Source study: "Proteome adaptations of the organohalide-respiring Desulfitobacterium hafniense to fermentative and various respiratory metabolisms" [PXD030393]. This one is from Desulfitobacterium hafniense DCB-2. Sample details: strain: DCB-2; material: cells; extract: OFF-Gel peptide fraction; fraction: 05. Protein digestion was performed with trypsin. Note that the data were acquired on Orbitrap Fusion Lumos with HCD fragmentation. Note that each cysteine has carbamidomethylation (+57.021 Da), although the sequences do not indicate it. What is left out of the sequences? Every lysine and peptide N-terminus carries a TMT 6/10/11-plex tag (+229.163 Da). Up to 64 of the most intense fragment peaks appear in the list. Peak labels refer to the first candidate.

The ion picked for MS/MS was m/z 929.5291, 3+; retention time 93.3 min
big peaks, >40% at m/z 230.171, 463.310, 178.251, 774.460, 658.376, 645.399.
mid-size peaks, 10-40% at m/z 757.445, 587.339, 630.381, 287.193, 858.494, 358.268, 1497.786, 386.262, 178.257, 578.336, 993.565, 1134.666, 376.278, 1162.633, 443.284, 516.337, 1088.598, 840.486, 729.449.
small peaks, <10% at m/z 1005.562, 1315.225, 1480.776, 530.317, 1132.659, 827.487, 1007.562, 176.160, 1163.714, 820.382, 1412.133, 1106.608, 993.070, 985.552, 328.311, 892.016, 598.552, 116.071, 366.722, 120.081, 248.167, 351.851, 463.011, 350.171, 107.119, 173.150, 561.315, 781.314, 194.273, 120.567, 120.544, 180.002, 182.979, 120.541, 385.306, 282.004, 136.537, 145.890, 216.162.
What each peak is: intact tag = 230.17 | y(2) = 463.31 | y(5) = 774.46 | b(6) = 658.38 | y(8) 2+ = 645.40 | b(7) = 757.45 | b(5) = 587.34 | a(6) = 630.38 | b(1) = 287.19 | b(8) = 858.49 | a(2) = 358.27 | b(13) = 1497.79 | b(2) = 386.26 | y(3) = 578.34 | y(1) = 376.28 | b(19) 2+ = 1162.63 | b(3) = 443.28 | int(GTK) = 516.34 | b(10)-H2O = 1088.60 | b(8)-H2O = 840.49 | a(7) = 729.45 | b(9) = 1005.56 | b(4) = 530.32 | b(10) = 1106.61 | Imm-F = 120.08 | int(TFT) = 350.17 | y(3)-NH3 = 561.32
Peptide call: GVGSGAVTFTLYDGTKPVDSK
ID confidence: very high
Mods: only the fixed ones; Precursor error: +6.6 ppm; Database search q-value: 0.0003; From protein: Putative cell wall binding repeat 2-containing protein (Dhaf_4483, B8FWI6); Taxon: Desulfitobacterium hafniense; Observed mass: 2785.565 Da; Peptide ends: one end was not made by the enzyme; Stretches of unproven order: L11-D13, G14-K16, P17-V18